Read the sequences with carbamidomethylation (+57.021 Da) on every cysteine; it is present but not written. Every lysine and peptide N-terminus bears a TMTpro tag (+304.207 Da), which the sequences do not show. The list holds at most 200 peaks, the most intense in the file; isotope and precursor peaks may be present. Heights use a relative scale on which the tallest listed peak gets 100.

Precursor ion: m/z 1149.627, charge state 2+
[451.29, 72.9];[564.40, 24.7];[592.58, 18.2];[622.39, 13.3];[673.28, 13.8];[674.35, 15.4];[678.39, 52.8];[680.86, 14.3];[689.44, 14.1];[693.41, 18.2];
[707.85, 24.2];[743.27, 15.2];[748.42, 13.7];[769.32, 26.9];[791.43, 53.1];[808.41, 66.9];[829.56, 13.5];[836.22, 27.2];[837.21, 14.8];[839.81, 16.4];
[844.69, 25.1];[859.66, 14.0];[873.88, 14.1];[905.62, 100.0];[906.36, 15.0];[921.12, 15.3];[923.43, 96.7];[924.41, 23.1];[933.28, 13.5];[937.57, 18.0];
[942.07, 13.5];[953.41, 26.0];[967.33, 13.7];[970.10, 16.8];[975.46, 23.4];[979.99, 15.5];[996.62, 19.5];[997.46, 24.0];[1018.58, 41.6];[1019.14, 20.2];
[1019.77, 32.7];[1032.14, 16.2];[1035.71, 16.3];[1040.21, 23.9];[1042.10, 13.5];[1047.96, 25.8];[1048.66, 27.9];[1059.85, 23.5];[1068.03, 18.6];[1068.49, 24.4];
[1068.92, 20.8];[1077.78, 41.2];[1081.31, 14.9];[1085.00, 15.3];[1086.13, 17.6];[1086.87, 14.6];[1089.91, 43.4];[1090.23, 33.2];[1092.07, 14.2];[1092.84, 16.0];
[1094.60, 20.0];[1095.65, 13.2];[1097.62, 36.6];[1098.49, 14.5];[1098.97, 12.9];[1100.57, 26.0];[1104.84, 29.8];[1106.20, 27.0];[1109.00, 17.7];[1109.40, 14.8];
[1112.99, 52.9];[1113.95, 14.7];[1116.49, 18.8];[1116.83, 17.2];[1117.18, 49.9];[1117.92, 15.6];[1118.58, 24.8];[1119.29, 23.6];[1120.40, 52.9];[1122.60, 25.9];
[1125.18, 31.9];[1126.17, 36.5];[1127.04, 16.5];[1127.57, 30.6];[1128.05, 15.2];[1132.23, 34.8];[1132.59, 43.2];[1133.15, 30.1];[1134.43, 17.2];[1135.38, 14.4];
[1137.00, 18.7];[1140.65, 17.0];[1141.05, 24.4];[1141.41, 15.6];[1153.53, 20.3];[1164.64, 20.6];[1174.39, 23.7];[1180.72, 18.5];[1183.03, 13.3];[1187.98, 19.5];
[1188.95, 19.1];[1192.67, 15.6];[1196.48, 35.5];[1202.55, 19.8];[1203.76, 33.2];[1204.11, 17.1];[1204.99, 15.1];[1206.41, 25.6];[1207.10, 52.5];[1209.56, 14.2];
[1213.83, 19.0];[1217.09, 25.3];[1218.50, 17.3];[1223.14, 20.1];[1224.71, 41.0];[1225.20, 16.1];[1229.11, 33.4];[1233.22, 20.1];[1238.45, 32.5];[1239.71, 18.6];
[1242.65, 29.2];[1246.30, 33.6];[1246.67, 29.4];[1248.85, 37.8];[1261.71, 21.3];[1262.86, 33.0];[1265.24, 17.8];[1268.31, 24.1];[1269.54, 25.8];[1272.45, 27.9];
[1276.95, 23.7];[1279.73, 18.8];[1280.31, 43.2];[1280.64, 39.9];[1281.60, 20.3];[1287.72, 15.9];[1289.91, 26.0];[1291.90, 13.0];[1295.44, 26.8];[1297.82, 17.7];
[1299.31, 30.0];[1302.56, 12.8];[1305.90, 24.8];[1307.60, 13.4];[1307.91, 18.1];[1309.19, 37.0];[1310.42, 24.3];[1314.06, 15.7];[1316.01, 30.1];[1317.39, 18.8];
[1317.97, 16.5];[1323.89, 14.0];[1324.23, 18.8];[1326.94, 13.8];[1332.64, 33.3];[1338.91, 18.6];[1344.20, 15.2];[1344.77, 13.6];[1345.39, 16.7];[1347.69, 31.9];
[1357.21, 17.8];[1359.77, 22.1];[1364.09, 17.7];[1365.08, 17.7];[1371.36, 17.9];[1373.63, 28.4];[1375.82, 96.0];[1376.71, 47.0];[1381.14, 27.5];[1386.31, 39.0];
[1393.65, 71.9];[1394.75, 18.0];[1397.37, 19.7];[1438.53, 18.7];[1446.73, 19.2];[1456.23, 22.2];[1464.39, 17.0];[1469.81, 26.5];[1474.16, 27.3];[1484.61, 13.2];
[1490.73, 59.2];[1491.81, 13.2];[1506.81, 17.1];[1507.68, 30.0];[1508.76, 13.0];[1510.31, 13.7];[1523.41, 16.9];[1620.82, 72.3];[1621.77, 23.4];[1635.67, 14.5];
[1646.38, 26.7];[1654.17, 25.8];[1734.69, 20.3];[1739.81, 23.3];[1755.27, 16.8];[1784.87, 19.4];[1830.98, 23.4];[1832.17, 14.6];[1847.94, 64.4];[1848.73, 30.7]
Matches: {"SSLTDDNNEINLNIK": 0.99}
Modified residues: only the fixed ones | Chemical formula: C85[13C]14H166N22[15N]4O35 | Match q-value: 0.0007 | Neutral mass: 2297.239 Da
Ions assigned:
564.40  y2
678.39  y3
791.43  y4
905.62  y5
1018.58  y6
1261.71  y8
1375.82  y9
1490.73  y10
693.41  b4
808.41  b5
923.43  b6
1280.64  b9
1393.65  b10
1507.68  b11
1620.82  b12
1847.94  b14
451.29  y1 or a2
1140.65  p-H2O++
924.41  b6 iso1
1281.60  b9 iso1
1376.71  y9 iso1
1394.75  b10 iso1
1491.81  y10 iso1
1508.76  b11 iso1
1621.77  b12 iso1

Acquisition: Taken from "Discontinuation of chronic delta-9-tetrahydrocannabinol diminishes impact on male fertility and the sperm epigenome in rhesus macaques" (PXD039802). Taxon: Macaca mulatta. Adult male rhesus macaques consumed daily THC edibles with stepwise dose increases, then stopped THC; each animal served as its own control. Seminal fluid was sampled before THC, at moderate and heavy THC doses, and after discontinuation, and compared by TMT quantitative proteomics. Sample conditions: run type: fraction series; material: seminal fluid; mixed conditions: pre-THC, moderate THC, heavy THC and post-discontinuation samples plus pooled reference. Proteins were subjected to digestion with trypsin. Spectrometer: Orbitrap Fusion. Fragment masses are of low resolution, good to about 0.5 m/z.